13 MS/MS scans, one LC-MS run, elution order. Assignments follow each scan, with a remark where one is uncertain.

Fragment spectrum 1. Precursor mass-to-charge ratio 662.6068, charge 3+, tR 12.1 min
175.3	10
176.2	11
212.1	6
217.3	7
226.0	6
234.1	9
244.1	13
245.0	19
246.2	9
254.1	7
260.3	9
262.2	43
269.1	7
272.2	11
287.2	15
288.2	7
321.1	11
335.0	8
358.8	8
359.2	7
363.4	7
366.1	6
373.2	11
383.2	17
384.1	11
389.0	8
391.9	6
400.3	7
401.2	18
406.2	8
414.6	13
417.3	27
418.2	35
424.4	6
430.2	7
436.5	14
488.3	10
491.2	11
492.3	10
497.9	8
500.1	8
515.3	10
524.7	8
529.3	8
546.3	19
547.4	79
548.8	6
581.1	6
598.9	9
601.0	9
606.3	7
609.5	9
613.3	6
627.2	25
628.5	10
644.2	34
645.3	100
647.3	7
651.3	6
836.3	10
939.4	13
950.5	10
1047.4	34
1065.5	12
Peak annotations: 234.1: y2 +SK | 491.2: y4 +PC(+57.02) | 836.3: y7 +EES | 950.5: y8 +N | 1047.4: y9 +P | 269.1: b5^2+ | 651.3: b6 +N | 406.2: b7^2+ +C(+57.02) | 939.4: b8 +Q | 515.3: y9-H2O^2+
Ranked matches:
1. VQHN(+0.98)GNC(+57.02)QPNEESPC(+57.02)SK [0.70]
2. VQ(+0.98)HNGNC(+57.02)QPNEESPC(+57.02)SK [0.20]
3. VQHNGN(+0.98)C(+57.02)QPNEESPC(+57.02)SK [0.10]
These differ only in where the modification sits.
Protein's organism: Mus musculus

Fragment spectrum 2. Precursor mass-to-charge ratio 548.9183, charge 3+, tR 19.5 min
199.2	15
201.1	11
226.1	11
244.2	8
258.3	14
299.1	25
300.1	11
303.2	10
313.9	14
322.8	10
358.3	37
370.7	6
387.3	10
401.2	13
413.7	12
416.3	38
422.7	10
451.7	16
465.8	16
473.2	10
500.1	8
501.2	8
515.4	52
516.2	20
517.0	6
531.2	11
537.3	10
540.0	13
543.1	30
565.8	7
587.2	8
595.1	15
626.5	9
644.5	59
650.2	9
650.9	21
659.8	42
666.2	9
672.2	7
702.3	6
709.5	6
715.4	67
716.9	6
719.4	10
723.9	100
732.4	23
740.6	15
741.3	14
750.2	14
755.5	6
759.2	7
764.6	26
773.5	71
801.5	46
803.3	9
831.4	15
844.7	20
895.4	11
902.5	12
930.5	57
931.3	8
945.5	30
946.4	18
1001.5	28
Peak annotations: 715.4: y7 | 358.3: y7^2+ | 422.7: y8^2+ +E | 945.5: y9 +T | 773.5: y15^2+ | 387.3: b4 | 501.2: b5 +N | 801.5: b8 +KAT | 401.2: b8^2+ | 930.5: b9 +E | 465.8: b9^2+ | 750.2: b15^2+ | 473.2: y9^2+ or a5 | 543.1: precursor-H2O^3+ | 931.3: b9 M+1 | 946.4: y9 M+1
Ranked matches:
1. VDN(+0.98)GNKATEDDSPPGK [0.75]
2. VDNGN(+0.98)KATEDDSPPGK [0.10]
These differ only in where the modification sits.
Protein's organism: Mus musculus

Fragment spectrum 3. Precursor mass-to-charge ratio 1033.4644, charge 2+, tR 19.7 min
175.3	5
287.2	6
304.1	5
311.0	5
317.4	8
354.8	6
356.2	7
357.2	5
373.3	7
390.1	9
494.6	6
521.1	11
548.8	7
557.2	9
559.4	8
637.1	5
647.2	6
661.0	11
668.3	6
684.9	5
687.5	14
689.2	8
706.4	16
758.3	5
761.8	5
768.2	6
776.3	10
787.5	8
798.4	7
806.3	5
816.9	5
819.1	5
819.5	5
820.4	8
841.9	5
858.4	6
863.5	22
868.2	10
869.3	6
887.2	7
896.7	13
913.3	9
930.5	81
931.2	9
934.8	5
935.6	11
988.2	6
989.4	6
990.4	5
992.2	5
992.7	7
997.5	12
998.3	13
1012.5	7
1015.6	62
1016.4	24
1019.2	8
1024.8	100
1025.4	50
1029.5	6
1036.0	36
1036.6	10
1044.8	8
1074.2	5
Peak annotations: 175.3: y1 +R | 390.1: y3 +SQ | 776.3: y7 | 863.5: y8 +S | 992.7: y9 +E | 317.4: b2 +RC(+57.02) | 687.5: b5 +QEI | 930.5: b7 +QN(+0.98) | 373.3: y3-NH3 | 557.2: b4-NH3 | 798.4: b6-NH3 | 787.5: a6 | 1024.8: precursor-H2O^2+ | 1025.4: precursor-NH3^2+
Ranked matches:
1. RC(+57.02)QEIQN(+0.98)GSESEVSASQR [0.85]
Chemical formula: C79H132N28O35S
Calculated mass: 2064.9131 Da
Matched intensity: 42%
Protein's organism: Mus musculus

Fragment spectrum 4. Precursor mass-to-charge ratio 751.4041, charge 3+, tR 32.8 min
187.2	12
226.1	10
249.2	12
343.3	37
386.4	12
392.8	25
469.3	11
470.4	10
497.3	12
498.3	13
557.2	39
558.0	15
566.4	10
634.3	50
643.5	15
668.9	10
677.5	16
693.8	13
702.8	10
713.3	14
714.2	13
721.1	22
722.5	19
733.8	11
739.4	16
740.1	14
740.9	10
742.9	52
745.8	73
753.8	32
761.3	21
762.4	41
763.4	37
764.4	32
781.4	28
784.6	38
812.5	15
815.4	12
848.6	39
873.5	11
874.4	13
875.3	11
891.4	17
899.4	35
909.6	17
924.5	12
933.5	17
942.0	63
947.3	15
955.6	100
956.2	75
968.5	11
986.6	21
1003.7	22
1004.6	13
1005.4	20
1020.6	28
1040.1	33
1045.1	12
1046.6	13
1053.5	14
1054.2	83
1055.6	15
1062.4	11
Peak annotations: 343.3: y3 +PVK | 1055.6: y10 | 677.5: y13^2+ +SPN | 721.1: y14^2+ +S | 848.6: y17^2+ +GVV | 557.2: b5 | 713.3: b7 +GV | 812.5: b8 +V | 986.6: b10 +SS | 955.6: b19^2+ | 1053.5: b21^2+ +PV | 226.1: a2 | 899.4: b9 or b18^2+ | 968.5: y9 or b10-H2O | 745.8: precursor-H2O^3+
Ranked matches:
1. RPTSN(+0.98)GVVSSPNSTSRPALPVK [0.95]
Chemical formula: C95H162N30O33
Calculated mass: 2251.1921 Da
Matched intensity: 30%
Protein's organism: Mus musculus

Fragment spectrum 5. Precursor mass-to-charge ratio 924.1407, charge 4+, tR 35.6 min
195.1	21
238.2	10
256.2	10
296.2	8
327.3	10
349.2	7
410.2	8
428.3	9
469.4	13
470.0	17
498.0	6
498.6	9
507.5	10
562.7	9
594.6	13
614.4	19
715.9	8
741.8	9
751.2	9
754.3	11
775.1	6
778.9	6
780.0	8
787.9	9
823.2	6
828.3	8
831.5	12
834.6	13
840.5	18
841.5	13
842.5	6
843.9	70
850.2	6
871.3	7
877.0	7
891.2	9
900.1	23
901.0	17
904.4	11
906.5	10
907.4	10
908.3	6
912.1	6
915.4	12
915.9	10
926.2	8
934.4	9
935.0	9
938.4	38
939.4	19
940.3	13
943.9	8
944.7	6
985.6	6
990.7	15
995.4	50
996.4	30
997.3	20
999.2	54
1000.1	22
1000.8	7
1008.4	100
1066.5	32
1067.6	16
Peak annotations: 349.2: y3 +SDK | 754.3: y7 | 938.4: y9 +PS | 470.0: y9^2+ | 995.4: y10 +G | 1066.5: y11 +A | 840.5: y18^2+ | 195.1: b2 +GH | 296.2: b3 +T | 900.1: b18^2+ | 999.2: b20-H2O^2+ | 939.4: y9 M+1 | 996.4: y10 M+1 | 1067.6: y11 M+1
Ranked matches:
1. GHTGFSSN(+0.98)SEHGTEAGQISEPGTATGEAGPSC(+57.02)SSASDK [0.50]
2. GHTGFSSNSEHGTEAGQ(+0.98)ISEPGTATGEAGPSC(+57.02)SSASDK [0.15]
These differ only in where the modification sits.

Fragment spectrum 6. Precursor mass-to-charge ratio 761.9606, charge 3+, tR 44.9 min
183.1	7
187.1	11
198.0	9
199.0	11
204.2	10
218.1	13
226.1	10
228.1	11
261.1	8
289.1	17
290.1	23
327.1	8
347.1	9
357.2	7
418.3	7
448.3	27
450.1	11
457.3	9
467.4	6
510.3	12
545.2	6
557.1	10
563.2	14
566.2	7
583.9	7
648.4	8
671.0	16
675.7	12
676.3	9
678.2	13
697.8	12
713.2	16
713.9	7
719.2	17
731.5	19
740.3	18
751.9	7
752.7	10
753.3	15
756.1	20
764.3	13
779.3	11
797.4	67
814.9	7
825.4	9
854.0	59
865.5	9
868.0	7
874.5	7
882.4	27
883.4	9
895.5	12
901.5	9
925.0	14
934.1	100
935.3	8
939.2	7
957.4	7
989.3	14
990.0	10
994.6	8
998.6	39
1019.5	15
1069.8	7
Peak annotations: 448.3: y3 +C(+57.02)LR | 563.2: y4 +N(+0.98) | 678.2: y5 +D | 825.4: y6 +F | 882.4: y7 +G | 1019.5: y8 +H | 510.3: y8^2+ | 675.7: y11^2+ +SDE | 740.3: y12^2+ +E | 797.4: y13^2+ +N | 854.0: y14^2+ +L | 934.1: y15^2+ +C(+57.02) | 998.6: y16^2+ +E | 289.1: b3 +AGC(+57.02) | 418.3: b4 +E | 545.2: y4-H2O | 261.1: a3 | 756.1: precursor-H2O^3+ | 883.4: y7 M+1
Ranked matches:
1. AGC(+57.02)EC(+57.02)LNESDEHGFDN(+0.98)C(+57.02)LR [0.90]
Chemical formula: C89H134N28O37S3
Calculated mass: 2282.8627 Da
Matched intensity: 51%
Protein's organism: Mus musculus

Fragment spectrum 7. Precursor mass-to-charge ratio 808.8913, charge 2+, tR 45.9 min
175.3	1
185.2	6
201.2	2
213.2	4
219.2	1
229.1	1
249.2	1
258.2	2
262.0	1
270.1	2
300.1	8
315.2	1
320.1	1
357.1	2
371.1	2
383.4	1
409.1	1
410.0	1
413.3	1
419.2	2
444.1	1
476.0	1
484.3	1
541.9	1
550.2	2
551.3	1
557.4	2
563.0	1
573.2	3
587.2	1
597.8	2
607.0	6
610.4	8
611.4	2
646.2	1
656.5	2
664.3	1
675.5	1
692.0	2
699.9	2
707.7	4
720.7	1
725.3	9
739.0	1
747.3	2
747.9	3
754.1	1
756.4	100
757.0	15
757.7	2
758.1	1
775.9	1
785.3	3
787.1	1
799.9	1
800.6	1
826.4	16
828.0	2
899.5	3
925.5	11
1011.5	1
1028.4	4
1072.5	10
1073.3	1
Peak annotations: 610.4: y6 | 725.3: y7 +N(+0.98) | 826.4: y8 +T | 925.5: y9 +V | 1072.5: y10 +F | 213.2: b2 +VL | 270.1: b3 +G | 357.1: b4 +S | 419.2: y4-NH3 | 185.2: a2 | 611.4: y6 M+1
Ranked matches:
1. VLGSSTFVTN(+0.98)SSSSSR [0.95]
Chemical formula: C66H109N19O28
Calculated mass: 1615.7689 Da
Matched intensity: 26%
Protein's organism: Mus musculus

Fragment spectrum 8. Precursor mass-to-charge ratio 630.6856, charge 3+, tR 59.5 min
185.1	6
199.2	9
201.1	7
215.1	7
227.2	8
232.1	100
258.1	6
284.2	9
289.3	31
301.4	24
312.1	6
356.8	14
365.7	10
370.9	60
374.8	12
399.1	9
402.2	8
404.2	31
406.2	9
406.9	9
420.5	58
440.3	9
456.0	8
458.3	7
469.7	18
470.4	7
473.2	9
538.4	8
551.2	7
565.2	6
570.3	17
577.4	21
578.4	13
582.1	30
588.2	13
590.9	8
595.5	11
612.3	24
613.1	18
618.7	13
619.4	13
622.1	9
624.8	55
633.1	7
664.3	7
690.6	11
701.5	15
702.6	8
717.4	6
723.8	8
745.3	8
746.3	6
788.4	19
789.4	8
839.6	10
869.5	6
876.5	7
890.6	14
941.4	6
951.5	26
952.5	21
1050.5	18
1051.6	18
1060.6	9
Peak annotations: 402.2: y3 +NIR | 701.5: y6 +GLE | 788.4: y7 +S | 951.5: y8 +Y | 1050.5: y9 +V | 440.3: b4 | 577.4: b5 +H | 289.3: b5^2+ | 370.9: b6^2+ +Y | 839.6: b7 +V | 420.5: b7^2+ | 469.7: b8^2+ +V | 702.6: y6 M+1 | 789.4: y7 M+1
Ranked matches:
1. RLGLHYVVYSGLENIR via the M+1 peak [0.98]
Chemical formula: C86H137N25O23
Calculated mass: 1888.0319 Da
Matched intensity: 31%
Protein's organism: Mus musculus

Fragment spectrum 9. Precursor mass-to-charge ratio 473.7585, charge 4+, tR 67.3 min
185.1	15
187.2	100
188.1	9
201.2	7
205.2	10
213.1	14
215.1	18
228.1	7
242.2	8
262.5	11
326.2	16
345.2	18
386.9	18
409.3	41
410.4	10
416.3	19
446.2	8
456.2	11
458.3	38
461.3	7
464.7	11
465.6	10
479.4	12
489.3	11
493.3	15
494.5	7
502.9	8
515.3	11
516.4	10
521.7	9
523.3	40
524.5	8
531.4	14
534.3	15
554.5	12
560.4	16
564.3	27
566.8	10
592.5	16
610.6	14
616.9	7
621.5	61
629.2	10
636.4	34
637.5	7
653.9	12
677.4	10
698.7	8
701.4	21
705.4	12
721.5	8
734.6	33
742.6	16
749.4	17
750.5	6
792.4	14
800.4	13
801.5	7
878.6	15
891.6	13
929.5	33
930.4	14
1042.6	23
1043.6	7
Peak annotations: 409.3: y3 +PHR | 205.2: y3^2+ | 523.3: y4 +N | 636.4: y5 +L | 749.4: y6 +L | 878.6: y7 +E | 489.3: y8^2+ +V | 502.9: y13^3+ | 215.1: b2 +TL | 458.3: b9^2+ | 629.2: b12^2+ +VEL | 742.6: b14^2+ +LN | 187.2: a2 | 410.4: y3 M+1 | 524.5: y4 M+1 | 637.5: y5 M+1 | 750.5: y6 M+1
Ranked matches:
1. TLGN(+0.98)GRPFAVELLNPHR [0.90]
Chemical formula: C84H134N26O24
Calculated mass: 1891.0064 Da
Matched intensity: 37%
Protein's organism: Mus musculus

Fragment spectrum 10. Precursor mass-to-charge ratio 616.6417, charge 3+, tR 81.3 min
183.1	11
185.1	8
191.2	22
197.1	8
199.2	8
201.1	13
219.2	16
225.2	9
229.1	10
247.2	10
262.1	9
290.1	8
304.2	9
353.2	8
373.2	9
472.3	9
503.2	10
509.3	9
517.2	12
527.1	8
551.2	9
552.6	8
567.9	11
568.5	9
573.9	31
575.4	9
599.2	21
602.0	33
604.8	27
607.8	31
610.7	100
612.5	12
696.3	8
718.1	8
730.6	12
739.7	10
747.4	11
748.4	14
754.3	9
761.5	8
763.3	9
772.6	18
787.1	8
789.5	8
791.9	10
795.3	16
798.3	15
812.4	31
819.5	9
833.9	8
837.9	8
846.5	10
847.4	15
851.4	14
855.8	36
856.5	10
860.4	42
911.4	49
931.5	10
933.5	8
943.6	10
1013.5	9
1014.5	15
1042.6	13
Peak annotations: 772.6: y7 | 219.2: b2 +MS | 290.1: b3 +A | 933.5: b10 | 851.4: b18^2+ | 201.1: b2-H2O | 191.2: a2 | 262.1: a3 | 503.2: b16^3+ or b11^2+ | 602.0: b14^2+ or b7 | 610.7: precursor-H2O^3+
Ranked matches:
1. MSAPAGSPHPAAGARM(+15.99)PPK via the M+1 peak [0.50]

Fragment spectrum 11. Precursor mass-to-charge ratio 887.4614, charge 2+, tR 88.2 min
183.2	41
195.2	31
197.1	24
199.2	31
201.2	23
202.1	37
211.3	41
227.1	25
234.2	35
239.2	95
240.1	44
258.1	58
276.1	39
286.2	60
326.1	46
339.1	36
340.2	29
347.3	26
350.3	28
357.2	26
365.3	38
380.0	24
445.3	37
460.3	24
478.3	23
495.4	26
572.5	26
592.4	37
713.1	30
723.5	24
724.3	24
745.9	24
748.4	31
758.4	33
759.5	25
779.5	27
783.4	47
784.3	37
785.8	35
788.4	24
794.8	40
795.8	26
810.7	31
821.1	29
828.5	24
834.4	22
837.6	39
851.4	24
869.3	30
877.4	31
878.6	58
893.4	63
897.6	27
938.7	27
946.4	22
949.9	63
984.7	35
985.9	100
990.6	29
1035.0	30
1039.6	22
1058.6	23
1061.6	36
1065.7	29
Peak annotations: 445.3: y4 | 748.4: y7 +GMN(+0.98) | 877.4: y8 +E | 990.6: y9 +L | 1061.6: y10 +A | 197.1: b2 +VP | 495.4: b5 +LQG | 897.6: b9 | 478.3: b5-NH3 | 1065.7: b11-H2O | 878.6: precursor-H2O^2+
Ranked matches:
1. VPLQGFAALEGMN(+0.98)GIQK [0.98]
Chemical formula: C79H128N20O24S
Calculated mass: 1772.9131 Da
Matched intensity: 16%
Protein's organism: Mus musculus

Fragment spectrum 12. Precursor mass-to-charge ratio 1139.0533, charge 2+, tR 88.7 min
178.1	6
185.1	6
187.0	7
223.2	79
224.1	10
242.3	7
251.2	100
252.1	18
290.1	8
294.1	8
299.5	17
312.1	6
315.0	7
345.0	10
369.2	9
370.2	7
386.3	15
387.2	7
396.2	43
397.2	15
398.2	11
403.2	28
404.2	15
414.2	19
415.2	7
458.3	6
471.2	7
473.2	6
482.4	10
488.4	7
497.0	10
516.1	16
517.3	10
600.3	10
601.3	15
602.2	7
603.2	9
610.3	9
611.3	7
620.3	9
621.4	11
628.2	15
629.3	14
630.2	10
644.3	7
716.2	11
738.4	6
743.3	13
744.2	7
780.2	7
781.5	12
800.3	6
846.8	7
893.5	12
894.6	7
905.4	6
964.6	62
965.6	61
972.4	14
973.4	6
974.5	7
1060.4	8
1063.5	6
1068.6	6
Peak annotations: 473.2: y4 | 620.3: y5 +F | 780.2: y6 +C(+57.02) | 893.5: y7 +L | 964.6: y8 +A | 251.2: b2 +HL | 414.2: b3 +Y | 628.2: b5 +TL | 743.3: b6 +D | 800.3: b7 +G | 972.4: b9 +GD | 369.2: y3-NH3 | 396.2: b3-H2O | 610.3: b5-H2O | 223.2: a2 | 600.3: a5 | 386.3: y3 or a3 | 397.2: b3-H2O M+1 | 415.2: b3 M+1 | 744.2: b6 M+1 | 894.6: y7 M+1 | 973.4: b9 M+1
Ranked matches:
1. HLYTLDGGDIIN(+0.98)ALC(+57.02)FSPNR [0.90]
Chemical formula: C100H153N27O32S
Calculated mass: 2276.0896 Da
Matched intensity: 51%
Protein's organism: Mus musculus

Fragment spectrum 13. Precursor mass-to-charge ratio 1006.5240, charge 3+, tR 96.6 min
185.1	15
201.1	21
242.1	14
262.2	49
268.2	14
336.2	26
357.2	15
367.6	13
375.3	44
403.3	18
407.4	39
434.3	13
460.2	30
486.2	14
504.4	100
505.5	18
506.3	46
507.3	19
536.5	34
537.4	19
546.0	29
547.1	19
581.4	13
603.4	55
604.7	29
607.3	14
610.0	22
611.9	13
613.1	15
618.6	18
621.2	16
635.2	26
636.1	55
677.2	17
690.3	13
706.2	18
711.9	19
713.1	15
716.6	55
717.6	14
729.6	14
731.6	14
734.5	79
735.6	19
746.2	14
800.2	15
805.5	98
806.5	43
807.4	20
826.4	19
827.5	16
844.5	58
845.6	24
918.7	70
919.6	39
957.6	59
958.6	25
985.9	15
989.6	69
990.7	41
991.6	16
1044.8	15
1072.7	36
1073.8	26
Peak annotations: 262.2: y2 +SR | 375.3: y3 +I | 504.4: y4 +E | 603.4: y5 +V | 716.6: y6 +L | 844.5: y7 +Q | 957.6: y8 +L | 336.2: b3 +VVH | 407.4: b4 +A | 506.3: b5 +V | 734.5: b7 +EV | 805.5: b8 +A | 403.3: b8^2+ | 918.7: b9 +L | 989.6: b10 +A | 546.0: b11^2+ +T | 711.9: b14^2+ +FNA | 505.5: y4 M+1 | 507.3: b5 M+1 | 717.6: y6 M+1 | 735.6: b7 M+1 | 806.5: b8 M+1 | 845.6: y7 M+1 | 919.6: b9 M+1 | 958.6: y8 M+1 | 990.7: b10 M+1
Ranked matches:
1. VVHAVEVALATFNAESN(+0.98)GSYLQLVEISR [0.80]
2. VVHAVEVALATFN(+0.98)AESNGSYLQLVEISR [0.10]
These differ only in where the modification sits.
Protein's organism: Bos taurus

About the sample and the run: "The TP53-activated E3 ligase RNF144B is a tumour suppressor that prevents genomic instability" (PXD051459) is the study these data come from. The sample was taken from Mus musculus. The study asks which proteins the TP53 target E3 ubiquitin ligase RNF144B controls during suppression of transformation. Oncogene-expressing (E1A and HRas G12V) mouse embryonic fibroblasts carrying a control shRNA against Renilla luciferase or an shRNA against Rnf144b were compared by label-free steady-state proteomics in three biological replicates each. Recorded for this sample: material: oncogene-expressing (E1A, HRas G12V) mouse embryonic fibroblasts; genotype: Rnf144b knockdown (shRNA); medium: DMEM with 10% FBS. The peptides come from proteins digested with trypsin. Peptides were fragmented with HCD and the spectra were recorded on Orbitrap Eclipse. Low-resolution MS/MS; allow 0.5 m/z on fragment masses.